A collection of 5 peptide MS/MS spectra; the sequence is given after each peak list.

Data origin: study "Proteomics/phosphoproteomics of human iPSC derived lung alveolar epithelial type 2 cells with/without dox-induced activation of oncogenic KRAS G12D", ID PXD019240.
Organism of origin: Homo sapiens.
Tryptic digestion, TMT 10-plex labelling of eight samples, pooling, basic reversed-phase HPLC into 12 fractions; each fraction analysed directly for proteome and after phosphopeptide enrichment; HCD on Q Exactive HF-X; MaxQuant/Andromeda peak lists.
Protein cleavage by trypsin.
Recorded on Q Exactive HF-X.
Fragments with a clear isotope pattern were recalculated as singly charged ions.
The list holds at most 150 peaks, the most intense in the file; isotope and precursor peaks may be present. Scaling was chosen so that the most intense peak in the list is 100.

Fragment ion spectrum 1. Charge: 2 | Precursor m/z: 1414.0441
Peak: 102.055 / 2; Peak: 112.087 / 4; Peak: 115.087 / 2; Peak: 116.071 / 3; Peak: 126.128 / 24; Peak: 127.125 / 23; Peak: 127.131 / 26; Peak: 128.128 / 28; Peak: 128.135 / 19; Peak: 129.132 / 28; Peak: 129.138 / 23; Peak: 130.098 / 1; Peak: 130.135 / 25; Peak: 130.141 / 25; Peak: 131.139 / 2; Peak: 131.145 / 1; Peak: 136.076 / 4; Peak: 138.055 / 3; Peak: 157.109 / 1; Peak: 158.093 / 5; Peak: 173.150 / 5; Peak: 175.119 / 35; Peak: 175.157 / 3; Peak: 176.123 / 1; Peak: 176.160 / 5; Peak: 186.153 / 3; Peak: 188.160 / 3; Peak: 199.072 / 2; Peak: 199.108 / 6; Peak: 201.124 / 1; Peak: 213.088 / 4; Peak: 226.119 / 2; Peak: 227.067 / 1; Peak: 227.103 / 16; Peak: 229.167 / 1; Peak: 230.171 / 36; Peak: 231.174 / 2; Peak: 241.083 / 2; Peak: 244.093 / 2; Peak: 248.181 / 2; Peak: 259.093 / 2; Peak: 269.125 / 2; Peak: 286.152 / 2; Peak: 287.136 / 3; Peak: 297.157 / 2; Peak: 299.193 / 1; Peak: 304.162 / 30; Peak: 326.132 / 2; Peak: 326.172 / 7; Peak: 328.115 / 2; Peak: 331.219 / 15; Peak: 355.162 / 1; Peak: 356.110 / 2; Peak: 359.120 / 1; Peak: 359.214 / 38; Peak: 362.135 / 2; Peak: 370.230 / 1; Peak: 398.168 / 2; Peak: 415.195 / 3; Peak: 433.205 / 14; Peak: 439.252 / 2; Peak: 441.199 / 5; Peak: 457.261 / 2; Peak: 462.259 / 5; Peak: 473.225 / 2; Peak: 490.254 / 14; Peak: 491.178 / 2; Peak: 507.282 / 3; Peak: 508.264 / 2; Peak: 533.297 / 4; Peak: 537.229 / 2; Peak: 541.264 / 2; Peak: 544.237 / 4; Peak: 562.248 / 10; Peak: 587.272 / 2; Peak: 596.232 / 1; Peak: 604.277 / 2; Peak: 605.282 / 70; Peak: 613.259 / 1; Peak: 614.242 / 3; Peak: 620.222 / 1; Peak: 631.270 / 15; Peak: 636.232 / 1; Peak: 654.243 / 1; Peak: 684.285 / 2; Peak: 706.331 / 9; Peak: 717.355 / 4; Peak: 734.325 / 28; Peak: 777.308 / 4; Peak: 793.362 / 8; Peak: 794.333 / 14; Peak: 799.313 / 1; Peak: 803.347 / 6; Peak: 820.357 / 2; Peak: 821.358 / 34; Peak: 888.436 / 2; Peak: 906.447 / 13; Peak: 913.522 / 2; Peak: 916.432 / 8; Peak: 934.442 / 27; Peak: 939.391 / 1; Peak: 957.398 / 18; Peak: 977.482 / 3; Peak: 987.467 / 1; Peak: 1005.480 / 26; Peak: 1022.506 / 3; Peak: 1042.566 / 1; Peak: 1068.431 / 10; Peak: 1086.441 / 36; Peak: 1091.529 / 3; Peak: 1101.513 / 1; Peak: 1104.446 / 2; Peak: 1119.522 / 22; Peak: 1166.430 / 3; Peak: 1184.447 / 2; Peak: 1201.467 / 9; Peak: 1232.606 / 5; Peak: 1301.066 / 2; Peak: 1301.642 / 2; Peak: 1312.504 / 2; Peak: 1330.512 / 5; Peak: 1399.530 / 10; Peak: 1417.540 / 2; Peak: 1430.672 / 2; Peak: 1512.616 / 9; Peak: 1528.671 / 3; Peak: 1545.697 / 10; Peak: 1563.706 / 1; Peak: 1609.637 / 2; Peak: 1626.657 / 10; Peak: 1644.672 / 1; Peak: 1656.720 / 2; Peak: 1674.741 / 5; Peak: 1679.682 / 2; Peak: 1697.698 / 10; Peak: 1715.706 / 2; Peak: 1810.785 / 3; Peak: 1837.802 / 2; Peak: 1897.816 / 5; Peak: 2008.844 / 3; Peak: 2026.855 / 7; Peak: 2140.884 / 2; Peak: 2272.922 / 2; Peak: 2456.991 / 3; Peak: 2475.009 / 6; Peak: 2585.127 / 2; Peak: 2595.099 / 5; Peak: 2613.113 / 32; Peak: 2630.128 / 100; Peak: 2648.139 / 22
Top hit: [TMT6plex]-EMDESLANLS[Phospho]EDEYYS[Phospho]EEER
Certainty: very high, 99%
Molecular formula: C108[13C]4H170N25[15N]O53P2S
Matched intensity: 68%
Protein's organism: Homo sapiens
Fragment assignments:
ion	m/z
y1	175.119
y2	304.162
y3	433.205
y4	562.248
b1	359.214
b2	490.254
b3	605.282
b4	734.325
b5	821.358
b6	934.442
b7	1005.480
b8	1119.522
b9	1232.606
y1-H2O	157.109
y1-NH3	158.093
y2-H2O	286.152
y2-NH3	287.136
y3-H2O	415.195
y4-H2O	544.237
y5-H3PO4	631.270
y6-H3PO4	794.333
y7-H3PO4	957.398
y8-H3PO4	1086.441
y9-H3PO4	1201.467
y10-H3PO4	1330.512
b3-H2O	587.272
b5-H2O	803.347
b6-H2O	916.432
b7-H2O	987.467
b8-H2O	1101.513
b11-H3PO4	1430.672
b12-H3PO4	1545.697
b12-NH3	1626.657
b13-H3PO4	1674.741
b14-H3PO4	1837.802
a1	331.219
a2	462.259
a4	706.331
a5	793.362
a6	906.447
a7	977.482
a8	1091.529
int. SL	201.124
int. EE-H2O	241.083
int. EE	259.093
imm(E)	102.055
imm(R-NH3)	112.087
imm(Y)	136.076
intact tag	230.171
tag reporter	126.128
tag reporter	127.125
tag reporter	127.131
tag reporter	128.128
tag reporter	128.135
tag reporter	129.132
tag reporter	129.138
tag reporter	130.135
tag reporter	130.141
tag reporter	131.139
tag reporter	131.145
y1 iso1	176.123
intact tag iso1	231.174

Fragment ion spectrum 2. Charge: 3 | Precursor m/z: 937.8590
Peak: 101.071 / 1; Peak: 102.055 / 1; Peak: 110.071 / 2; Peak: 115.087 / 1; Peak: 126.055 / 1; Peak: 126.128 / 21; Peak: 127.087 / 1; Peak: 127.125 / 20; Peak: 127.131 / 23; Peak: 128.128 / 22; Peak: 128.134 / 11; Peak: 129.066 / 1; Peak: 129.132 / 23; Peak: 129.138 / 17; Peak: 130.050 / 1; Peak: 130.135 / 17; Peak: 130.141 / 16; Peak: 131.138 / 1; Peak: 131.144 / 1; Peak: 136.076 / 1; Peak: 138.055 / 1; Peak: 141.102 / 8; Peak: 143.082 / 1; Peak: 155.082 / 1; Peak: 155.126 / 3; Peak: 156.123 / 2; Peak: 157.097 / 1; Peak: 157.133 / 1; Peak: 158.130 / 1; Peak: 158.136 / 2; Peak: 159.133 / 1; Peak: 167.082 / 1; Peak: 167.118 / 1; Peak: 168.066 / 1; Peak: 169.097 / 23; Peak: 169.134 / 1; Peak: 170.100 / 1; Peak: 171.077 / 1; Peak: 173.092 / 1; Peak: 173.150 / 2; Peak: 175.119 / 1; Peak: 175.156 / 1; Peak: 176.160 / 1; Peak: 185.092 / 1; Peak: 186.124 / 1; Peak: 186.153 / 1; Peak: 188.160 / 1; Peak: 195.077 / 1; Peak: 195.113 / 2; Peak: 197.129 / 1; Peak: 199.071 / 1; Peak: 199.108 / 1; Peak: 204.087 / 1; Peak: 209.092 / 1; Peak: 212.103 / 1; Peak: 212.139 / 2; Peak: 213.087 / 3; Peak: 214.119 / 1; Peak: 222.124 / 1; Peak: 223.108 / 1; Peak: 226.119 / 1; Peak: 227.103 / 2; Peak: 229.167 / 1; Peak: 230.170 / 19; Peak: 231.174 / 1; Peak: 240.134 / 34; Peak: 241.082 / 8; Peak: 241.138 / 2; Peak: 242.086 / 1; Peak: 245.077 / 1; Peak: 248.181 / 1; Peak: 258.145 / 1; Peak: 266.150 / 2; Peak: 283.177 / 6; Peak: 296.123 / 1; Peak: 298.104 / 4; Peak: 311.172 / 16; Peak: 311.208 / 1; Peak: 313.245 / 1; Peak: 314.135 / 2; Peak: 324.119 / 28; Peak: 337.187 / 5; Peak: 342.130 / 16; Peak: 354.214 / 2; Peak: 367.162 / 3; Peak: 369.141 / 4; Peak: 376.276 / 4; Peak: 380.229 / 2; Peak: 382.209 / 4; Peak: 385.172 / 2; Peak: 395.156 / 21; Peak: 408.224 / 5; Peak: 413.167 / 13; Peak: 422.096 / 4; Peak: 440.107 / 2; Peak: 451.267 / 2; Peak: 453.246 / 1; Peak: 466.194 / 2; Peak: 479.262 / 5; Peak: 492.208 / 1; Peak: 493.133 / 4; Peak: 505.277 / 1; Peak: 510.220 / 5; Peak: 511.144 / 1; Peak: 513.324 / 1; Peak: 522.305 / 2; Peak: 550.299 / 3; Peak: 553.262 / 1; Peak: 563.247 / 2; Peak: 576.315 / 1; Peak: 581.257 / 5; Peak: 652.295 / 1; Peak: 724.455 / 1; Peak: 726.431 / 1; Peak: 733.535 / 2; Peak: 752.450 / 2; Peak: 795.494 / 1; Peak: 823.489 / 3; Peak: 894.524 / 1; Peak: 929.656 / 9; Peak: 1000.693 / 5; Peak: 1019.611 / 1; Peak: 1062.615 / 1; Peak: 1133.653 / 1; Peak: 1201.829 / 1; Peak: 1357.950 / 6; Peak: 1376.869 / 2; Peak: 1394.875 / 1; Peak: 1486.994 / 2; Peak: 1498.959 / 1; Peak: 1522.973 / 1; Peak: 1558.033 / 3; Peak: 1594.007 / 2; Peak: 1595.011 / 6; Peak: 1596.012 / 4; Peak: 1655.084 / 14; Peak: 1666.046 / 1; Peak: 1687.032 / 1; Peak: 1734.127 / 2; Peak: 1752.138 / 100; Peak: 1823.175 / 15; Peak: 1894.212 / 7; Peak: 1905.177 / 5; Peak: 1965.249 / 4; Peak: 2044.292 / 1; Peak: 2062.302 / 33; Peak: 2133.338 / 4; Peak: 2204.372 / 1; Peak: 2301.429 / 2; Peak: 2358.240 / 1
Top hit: [Acetyl]-S[Phospho]ETAPAAPAAAPPAEK[TMT6plex]APVK[TMT6plex]K[TMT6plex]
Certainty: high, 90%
Other possibilities: [Acetyl]-SET[Phospho]APAAPAAAPPAEK[TMT6plex]APVK[TMT6plex]K[TMT6plex], very low, 5%
Positional isomers that this scan does not fully resolve.
Molecular formula: C115[13C]12H211N27[15N]3O38P
Matched intensity: 78%
Protein's organism: Homo sapiens
Fragment assignments (first sequence):
ion	m/z
y1	376.276
y2	733.535
y4	929.656
y5	1000.693
y6	1357.950
y7	1486.994
y8	1558.033
y9	1655.084
y10	1752.138
y11	1823.175
y12	1894.212
y13	1965.249
y14	2062.302
y15	2133.338
y16	2204.372
y17	2301.429
b3	440.107
b4	511.144
y10-H2O	1734.127
y14-H2O	2044.292
b2-H3PO4	241.082
b3-H3PO4	342.130
b3-H2O	422.096
b4-H3PO4	413.167
b4-H2O	493.133
b5-H3PO4	510.220
b6-H3PO4	581.257
b7-H3PO4	652.295
int. AA-CO	115.087
int. AP-CO	141.102
int. AA	143.082
int. TA-H2O	155.082
int. PP-CO	167.118
int. AP	169.097
int. PV-CO	169.134
int. TA	173.092
int. PP	195.113
int. PV	197.129
int. AAA	214.119
int. APA	240.134
int. APP	266.150
int. APAA	311.172
int. PAAP	337.187
int. PAAPA	408.224
int. PAAPAA	479.262
int. PAAAPP	505.277
int. PAEK[TMT6plex]A	726.431
int. PPAEK[TMT6plex]	752.450
int. PPAEK[TMT6plex]A	823.489
imm(E)	102.055
intact tag	230.170
tag reporter	126.128
tag reporter	127.125
tag reporter	127.131
tag reporter	128.128
tag reporter	128.134
tag reporter	129.132
tag reporter	129.138
tag reporter	130.135
tag reporter	130.141
tag reporter	131.138
tag reporter	131.144
int. AP iso1	170.100
intact tag iso1	231.174
int. APA iso1	241.138
b2-H3PO4 iso1	242.086

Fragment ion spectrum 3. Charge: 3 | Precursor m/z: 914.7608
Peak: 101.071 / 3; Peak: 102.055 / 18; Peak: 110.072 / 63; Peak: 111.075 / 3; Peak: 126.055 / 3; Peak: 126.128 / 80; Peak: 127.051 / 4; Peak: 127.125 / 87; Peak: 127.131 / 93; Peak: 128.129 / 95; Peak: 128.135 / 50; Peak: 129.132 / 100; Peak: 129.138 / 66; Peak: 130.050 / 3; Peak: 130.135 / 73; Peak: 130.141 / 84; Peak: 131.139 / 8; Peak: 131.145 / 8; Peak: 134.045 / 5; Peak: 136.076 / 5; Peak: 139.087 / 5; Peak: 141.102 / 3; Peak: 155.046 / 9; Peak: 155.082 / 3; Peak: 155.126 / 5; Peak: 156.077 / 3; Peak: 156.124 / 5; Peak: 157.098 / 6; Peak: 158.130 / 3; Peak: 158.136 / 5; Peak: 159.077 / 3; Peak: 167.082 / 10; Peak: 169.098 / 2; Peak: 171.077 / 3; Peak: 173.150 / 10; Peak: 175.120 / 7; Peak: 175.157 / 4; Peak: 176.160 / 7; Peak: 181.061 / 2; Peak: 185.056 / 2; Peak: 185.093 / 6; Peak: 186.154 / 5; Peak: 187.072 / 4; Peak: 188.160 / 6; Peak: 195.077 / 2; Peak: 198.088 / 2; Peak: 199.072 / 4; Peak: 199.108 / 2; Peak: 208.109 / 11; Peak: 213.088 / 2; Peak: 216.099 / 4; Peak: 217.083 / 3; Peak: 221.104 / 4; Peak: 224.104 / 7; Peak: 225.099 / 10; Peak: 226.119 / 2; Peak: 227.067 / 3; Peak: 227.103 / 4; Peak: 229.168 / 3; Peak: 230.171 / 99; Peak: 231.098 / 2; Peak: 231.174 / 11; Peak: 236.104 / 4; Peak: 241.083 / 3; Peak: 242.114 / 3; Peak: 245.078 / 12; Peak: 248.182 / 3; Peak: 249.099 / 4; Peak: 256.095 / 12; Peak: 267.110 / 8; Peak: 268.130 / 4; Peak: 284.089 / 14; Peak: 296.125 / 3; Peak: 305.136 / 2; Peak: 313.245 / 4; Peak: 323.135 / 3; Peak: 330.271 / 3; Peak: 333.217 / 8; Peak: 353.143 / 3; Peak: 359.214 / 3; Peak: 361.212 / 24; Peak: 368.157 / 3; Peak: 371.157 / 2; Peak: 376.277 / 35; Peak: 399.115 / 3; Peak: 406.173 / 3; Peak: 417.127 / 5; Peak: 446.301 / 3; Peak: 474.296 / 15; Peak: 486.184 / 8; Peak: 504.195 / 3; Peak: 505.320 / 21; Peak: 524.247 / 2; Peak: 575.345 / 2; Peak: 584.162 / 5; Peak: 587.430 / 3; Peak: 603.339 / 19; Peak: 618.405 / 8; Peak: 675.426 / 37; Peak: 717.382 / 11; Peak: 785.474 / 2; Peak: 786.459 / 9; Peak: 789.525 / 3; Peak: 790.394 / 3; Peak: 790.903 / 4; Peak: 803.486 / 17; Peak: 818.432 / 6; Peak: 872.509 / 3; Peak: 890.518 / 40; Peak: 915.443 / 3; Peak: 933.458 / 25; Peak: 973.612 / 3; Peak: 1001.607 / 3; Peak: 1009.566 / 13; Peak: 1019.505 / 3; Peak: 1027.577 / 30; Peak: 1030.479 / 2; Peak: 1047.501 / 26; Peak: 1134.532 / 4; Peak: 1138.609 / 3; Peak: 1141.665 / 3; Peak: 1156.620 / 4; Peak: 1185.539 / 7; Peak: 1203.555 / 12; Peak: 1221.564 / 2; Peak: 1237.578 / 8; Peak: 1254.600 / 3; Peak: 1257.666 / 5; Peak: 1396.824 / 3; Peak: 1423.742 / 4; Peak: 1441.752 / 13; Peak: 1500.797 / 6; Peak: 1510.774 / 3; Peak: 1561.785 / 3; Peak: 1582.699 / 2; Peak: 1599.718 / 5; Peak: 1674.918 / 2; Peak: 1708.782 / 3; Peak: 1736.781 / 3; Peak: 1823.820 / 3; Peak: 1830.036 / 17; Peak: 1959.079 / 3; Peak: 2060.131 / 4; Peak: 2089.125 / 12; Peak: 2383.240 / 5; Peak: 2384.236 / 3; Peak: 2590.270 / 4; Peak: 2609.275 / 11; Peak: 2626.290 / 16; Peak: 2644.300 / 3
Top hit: [TMT6plex]-MLENTDNSS[Phospho]PSTEHSQGLEK[TMT6plex]
Certainty: very high, 98%
Molecular formula: C104[13C]8H183N28[15N]2O45PS
Matched intensity: 77%
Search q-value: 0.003
Protein's organism: Homo sapiens
Fragment assignments:
ion	m/z
y1	376.277
y2	505.320
y3	618.405
y4	675.426
y5	803.486
y6	890.518
y7	1027.577
y8	1156.620
y9	1257.666
y11	1441.752
b1	361.212
b2	474.296
b3	603.339
b4	717.382
b5	818.432
b6	933.458
b7	1047.501
b8	1134.532
y5-H2O	785.474
y5-NH3	786.459
y6-H2O	872.509
y7-H2O	1009.566
y8-H2O	1138.609
y11-H2O	1423.742
y12-H3PO4	1510.774
b7-NH3	1030.479
b9-H3PO4	1203.555
a1	333.217
a2	446.301
a3	575.345
a7	1019.505
int. PS-CO	157.098
int. PS-H2O	167.082
int. PS	185.093
int. NT-H2O	198.088
int. TD-H2O	199.072
int. TE-H2O	213.088
int. NT	216.099
int. TD	217.083
int. HS	225.099
int. TE	231.098
int. EH-H2O	249.099
int. EH	267.110
int. TEH	368.157
imm(Q)	101.071
imm(E)	102.055
imm(H)	110.072
intact tag	230.171
tag reporter	126.128
tag reporter	127.125
tag reporter	127.131
tag reporter	128.129
tag reporter	128.135
tag reporter	129.132
tag reporter	129.138
tag reporter	130.135
tag reporter	130.141
tag reporter	131.139
tag reporter	131.145
imm(H) iso1	111.075
intact tag iso1	231.174

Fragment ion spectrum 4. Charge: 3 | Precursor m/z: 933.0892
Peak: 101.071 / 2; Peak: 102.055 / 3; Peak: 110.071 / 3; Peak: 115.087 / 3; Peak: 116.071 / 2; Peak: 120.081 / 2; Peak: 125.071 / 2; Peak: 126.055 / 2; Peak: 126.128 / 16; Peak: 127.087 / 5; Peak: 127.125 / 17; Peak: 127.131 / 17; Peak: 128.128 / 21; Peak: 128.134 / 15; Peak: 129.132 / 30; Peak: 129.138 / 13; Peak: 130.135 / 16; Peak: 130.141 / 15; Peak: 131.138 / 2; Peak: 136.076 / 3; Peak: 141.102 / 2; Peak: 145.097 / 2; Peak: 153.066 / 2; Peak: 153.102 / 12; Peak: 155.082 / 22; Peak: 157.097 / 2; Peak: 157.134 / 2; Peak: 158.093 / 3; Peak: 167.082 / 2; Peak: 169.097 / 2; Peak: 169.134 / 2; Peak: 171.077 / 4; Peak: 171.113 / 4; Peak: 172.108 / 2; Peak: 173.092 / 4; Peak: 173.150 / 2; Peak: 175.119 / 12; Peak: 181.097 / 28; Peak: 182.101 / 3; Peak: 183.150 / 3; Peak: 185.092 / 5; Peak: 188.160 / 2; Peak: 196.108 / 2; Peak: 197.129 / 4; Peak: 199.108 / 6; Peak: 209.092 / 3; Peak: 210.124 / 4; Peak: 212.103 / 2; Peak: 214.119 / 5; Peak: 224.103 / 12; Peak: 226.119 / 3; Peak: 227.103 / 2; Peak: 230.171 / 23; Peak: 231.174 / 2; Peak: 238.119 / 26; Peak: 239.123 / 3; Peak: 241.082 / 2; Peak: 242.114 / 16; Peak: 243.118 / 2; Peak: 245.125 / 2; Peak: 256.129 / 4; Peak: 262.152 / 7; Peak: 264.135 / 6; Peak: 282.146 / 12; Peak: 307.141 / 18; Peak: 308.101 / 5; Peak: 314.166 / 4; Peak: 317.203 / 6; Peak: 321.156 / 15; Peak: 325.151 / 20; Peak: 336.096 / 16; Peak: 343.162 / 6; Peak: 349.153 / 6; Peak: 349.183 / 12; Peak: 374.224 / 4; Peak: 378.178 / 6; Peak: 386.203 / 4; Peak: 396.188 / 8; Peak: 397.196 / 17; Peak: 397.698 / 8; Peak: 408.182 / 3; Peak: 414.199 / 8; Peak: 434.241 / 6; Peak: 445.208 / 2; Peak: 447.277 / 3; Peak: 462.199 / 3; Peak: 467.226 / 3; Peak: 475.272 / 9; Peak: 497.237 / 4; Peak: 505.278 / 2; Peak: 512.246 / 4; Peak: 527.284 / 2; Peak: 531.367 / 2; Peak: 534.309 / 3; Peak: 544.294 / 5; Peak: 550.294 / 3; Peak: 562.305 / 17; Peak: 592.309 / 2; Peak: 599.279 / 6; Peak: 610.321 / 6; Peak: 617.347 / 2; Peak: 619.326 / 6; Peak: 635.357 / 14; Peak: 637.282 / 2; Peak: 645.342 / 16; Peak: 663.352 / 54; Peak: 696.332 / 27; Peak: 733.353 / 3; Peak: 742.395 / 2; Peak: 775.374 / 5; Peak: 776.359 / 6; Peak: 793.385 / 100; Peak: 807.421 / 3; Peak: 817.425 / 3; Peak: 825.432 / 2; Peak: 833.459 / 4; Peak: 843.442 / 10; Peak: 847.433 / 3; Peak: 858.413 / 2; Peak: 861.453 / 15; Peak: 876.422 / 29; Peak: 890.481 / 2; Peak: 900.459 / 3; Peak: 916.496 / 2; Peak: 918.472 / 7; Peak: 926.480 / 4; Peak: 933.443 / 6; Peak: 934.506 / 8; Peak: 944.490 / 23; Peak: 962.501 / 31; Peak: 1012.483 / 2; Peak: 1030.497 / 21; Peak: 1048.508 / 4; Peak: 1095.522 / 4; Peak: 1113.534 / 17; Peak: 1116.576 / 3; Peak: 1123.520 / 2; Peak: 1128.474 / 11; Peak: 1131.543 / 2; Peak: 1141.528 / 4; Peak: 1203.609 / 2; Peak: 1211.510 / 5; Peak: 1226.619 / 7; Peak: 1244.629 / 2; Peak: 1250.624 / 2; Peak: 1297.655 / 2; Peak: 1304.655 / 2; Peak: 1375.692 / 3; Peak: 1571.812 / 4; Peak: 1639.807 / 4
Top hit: [TMT6plex]-SGTSTPTTPGSTAIT[Phospho]PGT[Phospho]PPSYSSR
Certainty: high, 95%
Molecular formula: C109[13C]4H184N29[15N]O48P2
Matched intensity: 75%
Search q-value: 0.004
Protein's organism: Homo sapiens
Fragment assignments:
ion	m/z
y1	175.119
y2	262.152
y3	349.183
y4	512.246
y5	599.279
y6	696.332
y7	793.385
y7^2	397.196
y10	1128.474
b1	317.203
b2	374.224
b3	475.272
b4	562.305
b5	663.352
b7	861.453
b8	962.501
b10	1116.576
b11	1203.609
b12	1304.655
b13	1375.692
y1-NH3	158.093
y2-NH3	245.125
y7-H2O	775.374
y7-NH3	776.359
y8-H3PO4	876.422
y9-H3PO4^2	467.226
y10-H3PO4	1030.497
y11-H3PO4	1211.510
b4-H2O	544.294
b5-H2O	645.342
b6-H2O	742.395
b7-H2O	843.442
b8-H2O	944.490
b15-H3PO4	1571.812
a3	447.277
a4	534.309
a5	635.357
a7	833.459
a8	934.506
int. PG-CO	127.087
int. TA-CO	145.097
int. PG	155.082
int. PS-CO	157.097
int. PS-H2O	167.082
int. TP-CO	171.113
int. TA	173.092
int. TP-H2O	181.097
int. PS	185.092
int. TP	199.108
int. PGS-H2O	224.103
int. TPG-H2O	238.119
int. PGS	242.114
int. TPG	256.129
int. PPS-H2O	264.135
int. PPS	282.146
int. T[Phospho]PG	336.096
int. TPGS	343.162
int. PGSTA	414.199
int. PPSY	445.208
int. PGSTAI	527.284
imm(Y)	136.076
intact tag	230.171
tag reporter	126.128
tag reporter	127.125
tag reporter	127.131
tag reporter	128.128
tag reporter	128.134
tag reporter	129.132
tag reporter	129.138
tag reporter	130.135
tag reporter	130.141
tag reporter	131.138
int. TP-H2O iso1	182.101
intact tag iso1	231.174
int. TPG-H2O iso1	239.123
int. PGS iso1	243.118
y7^2 iso1	397.698

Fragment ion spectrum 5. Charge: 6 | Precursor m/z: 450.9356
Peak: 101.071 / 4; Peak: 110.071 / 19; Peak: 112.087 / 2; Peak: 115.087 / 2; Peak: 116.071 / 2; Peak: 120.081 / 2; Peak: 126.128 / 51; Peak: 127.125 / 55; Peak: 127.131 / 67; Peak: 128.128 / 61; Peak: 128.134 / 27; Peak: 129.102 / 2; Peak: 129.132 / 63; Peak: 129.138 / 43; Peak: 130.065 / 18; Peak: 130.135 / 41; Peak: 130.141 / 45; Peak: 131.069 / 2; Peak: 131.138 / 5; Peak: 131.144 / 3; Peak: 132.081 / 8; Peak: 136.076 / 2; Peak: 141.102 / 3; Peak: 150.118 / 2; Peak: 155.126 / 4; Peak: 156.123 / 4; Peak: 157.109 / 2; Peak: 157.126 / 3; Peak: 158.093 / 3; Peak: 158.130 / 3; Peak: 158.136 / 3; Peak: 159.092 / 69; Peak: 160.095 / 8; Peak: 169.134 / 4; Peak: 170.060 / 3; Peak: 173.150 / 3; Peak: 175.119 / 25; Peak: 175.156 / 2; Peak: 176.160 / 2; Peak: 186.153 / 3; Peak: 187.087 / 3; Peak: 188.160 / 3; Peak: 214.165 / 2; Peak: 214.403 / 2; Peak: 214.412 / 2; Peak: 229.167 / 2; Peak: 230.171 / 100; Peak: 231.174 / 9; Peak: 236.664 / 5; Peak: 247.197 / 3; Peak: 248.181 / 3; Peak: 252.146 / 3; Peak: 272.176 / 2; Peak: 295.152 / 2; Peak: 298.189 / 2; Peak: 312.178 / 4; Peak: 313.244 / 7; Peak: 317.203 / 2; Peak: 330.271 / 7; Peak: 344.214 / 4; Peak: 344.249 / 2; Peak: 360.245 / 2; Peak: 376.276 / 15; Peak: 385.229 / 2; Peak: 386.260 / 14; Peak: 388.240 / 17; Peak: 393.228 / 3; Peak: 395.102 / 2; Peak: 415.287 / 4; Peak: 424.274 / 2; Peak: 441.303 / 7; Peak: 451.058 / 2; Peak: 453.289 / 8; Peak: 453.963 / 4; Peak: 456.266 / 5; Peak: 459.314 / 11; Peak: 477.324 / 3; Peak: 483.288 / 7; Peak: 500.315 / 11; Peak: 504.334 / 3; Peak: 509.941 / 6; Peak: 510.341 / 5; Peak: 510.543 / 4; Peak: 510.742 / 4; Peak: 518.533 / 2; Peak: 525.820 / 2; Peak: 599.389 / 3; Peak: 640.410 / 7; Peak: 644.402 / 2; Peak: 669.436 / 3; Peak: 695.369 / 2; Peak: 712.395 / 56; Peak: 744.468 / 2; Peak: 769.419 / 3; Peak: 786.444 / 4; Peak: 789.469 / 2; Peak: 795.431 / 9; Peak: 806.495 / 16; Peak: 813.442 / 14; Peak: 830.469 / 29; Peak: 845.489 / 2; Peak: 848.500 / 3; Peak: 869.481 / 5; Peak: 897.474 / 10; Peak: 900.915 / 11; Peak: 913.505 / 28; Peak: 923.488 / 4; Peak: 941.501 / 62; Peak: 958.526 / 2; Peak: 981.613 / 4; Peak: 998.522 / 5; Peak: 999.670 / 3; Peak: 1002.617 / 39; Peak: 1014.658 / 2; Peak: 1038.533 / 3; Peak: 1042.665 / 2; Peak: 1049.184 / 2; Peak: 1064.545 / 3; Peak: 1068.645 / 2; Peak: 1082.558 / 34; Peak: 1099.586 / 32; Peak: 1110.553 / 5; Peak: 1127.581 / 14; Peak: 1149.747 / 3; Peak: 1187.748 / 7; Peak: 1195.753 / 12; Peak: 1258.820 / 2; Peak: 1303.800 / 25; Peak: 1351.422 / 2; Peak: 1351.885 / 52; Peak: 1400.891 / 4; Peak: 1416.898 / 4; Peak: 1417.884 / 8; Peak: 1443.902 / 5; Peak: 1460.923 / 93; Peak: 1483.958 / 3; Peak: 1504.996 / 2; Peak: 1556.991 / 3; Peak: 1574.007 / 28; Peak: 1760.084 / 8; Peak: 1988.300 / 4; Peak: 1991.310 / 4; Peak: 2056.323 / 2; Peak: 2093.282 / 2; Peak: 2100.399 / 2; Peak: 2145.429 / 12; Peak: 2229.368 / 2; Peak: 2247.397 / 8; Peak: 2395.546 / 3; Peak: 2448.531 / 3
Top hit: [TMT6plex]-RNPDTQWITK[TMT6plex]PVHK[TMT6plex]HR
Certainty: very high, 99%
Molecular formula: C113[13C]12H201N34[15N]3O29
Matched intensity: 69%
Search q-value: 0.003
Protein's organism: Homo sapiens
Fragment assignments:
ion	m/z
y1	175.119
y2	312.178
y3	669.436
y4	806.495
y5^2	453.289
y6	1002.617
y7^3	453.963
y8	1460.923
y9	1574.007
y10	1760.084
b2	500.315
b4	712.395
b5	813.442
b6	941.501
b7	1127.581
y1-H2O	157.109
y1-NH3	158.093
y2-NH3	295.152
y4-NH3	789.469
y8-NH3	1443.902
y9-NH3	1556.991
b2-NH3	483.288
b4-NH3	695.369
b5-H2O	795.431
b6-H2O	923.488
b7-NH3	1110.553
a6	913.505
a7	1099.586
int. TK[TMT6plex]-H2O	441.303
int. TK[TMT6plex]	459.314
imm(Q)	101.071
imm(H)	110.071
imm(R-NH3)	112.087
imm(W)	159.092
intact tag	230.171
tag reporter	126.128
tag reporter	127.125
tag reporter	127.131
tag reporter	128.128
tag reporter	128.134
tag reporter	129.132
tag reporter	129.138
tag reporter	130.135
tag reporter	130.141
tag reporter	131.138
tag reporter	131.144
imm(W) iso1	160.095
intact tag iso1	231.174